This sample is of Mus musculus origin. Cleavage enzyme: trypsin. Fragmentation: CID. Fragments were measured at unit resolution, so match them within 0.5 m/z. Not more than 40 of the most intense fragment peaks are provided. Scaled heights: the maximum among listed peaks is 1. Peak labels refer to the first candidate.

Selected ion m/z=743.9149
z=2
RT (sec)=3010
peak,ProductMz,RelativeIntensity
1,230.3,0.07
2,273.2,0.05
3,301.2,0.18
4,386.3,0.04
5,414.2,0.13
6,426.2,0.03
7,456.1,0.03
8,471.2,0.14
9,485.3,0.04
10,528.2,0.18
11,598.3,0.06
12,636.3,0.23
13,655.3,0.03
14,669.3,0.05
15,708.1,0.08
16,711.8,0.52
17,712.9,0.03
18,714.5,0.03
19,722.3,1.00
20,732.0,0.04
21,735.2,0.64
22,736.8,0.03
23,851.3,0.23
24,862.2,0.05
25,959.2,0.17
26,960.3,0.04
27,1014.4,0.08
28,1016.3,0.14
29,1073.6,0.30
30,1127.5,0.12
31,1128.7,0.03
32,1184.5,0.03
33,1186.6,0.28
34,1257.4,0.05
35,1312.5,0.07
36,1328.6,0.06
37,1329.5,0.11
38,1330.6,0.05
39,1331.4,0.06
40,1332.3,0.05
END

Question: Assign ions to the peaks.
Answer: 636.3 = y5, 862.2 = y7, 959.2 = y8, 1016.3 = y9, 1073.6 = y10, 1186.6 = y11, 301.2 = b1, 414.2 = b2, 471.2 = b3, 528.2 = b4, 722.3 = b6, 851.3 = b7, 1014.4 = b8, 1127.5 = b9, 1184.5 = b10, 1312.5 = b11, 456.1 = y4-NH3, 273.2 = a1, 386.3 = a2, 735.2 = prec-H2O 2+, 960.3 = y8 M+1, 1128.7 = b9 M+1

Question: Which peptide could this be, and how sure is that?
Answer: (tmt)-ALGGPPEYLGQR
Conf.: 99%

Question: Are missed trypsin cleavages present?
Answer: Missed cleavages: none.